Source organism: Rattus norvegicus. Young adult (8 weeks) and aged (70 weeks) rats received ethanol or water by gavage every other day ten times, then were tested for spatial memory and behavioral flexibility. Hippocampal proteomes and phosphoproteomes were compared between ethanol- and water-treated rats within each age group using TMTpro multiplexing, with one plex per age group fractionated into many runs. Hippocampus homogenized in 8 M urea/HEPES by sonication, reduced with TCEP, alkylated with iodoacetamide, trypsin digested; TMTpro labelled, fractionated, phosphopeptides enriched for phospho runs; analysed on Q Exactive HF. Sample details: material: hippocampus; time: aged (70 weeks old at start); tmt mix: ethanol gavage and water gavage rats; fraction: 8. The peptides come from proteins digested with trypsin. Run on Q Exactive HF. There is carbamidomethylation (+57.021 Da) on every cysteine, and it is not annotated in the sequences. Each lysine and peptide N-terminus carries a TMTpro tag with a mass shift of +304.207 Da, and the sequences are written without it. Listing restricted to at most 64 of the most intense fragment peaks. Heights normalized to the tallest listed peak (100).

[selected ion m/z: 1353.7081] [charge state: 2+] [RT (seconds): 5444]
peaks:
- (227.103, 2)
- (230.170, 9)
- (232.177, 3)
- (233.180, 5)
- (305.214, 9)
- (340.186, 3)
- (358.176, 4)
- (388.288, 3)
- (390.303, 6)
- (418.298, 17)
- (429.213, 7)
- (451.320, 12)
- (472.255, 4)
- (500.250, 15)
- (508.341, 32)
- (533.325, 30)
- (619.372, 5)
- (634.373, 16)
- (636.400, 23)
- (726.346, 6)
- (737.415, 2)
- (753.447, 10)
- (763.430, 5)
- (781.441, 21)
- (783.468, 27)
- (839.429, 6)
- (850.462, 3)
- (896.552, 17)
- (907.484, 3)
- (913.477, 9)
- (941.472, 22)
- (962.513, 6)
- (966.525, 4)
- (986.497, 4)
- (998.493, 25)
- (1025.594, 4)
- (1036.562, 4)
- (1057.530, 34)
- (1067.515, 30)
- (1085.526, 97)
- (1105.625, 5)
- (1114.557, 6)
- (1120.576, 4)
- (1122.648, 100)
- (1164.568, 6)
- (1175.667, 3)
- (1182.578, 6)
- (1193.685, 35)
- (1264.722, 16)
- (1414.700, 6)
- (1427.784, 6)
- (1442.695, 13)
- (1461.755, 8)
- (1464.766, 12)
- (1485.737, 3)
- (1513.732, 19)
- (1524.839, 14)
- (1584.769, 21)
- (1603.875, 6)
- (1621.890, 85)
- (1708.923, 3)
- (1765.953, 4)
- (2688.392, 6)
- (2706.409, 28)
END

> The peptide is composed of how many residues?
Peptide length = 19 residues.

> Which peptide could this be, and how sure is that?
LDTFCGSPPYAAPELFQGK [99%]

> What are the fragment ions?
227.103	internal PE
305.214	whole tag
340.186	internal PEL
358.176	internal PPY
390.303	a1
418.298	b1
429.213	internal PPYA
451.320	y1
500.250	internal PPYAA
508.341	y2
533.325	b2
619.372	y3-NH3
634.373	b3
636.400	y3
753.447	a4
763.430	b4-H2O
781.441	b4
783.468	y4
896.552	y5
913.477	a5
941.472	b5
998.493	b6
1025.594	y6
1057.530	a7
1067.515	b7-H2O
1085.526	b7
1105.625	y7-NH3
1122.648	y7
1164.568	b8-H2O
1175.667	y8-H2O
1182.578	b8
1193.685	y8
1264.722	y9
1414.700	a10
1427.784	y10
1442.695	b10
1485.737	a11
1513.732	b11
1524.839	y11
1584.769	b12
1603.875	y12-H2O
1621.890	y12
1708.923	y13
1765.953	y14
2706.409	precursor

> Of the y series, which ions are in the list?
y1, y2, y3, y4, y5, y6, y7, y8, y9, y10, y11, y12, y13 and y14.